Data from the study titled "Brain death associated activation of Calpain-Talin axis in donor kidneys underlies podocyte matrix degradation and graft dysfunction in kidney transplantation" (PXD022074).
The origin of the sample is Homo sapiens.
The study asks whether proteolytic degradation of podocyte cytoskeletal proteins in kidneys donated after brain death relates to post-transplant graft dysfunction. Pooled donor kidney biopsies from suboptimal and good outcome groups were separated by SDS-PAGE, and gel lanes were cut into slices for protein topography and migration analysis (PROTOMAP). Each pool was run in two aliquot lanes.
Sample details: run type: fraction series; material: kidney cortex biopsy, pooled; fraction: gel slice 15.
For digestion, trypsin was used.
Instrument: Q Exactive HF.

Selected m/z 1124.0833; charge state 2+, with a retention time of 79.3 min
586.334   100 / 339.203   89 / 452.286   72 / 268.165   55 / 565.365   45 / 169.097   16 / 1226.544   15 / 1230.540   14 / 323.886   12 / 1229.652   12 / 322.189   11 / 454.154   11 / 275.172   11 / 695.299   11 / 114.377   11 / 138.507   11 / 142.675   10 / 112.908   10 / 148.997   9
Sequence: (+26.02)-AAVALLMDTFSC(+57.02)ELLPWGVK 40%
Precursor neutral mass: 2246.152 Da
Peak annotations:
586.334  y5
169.097  b2 +(+26.02)-AA
268.165  b3 +V
339.203  b4 +A
452.286  b5 +L
565.365  b6 +L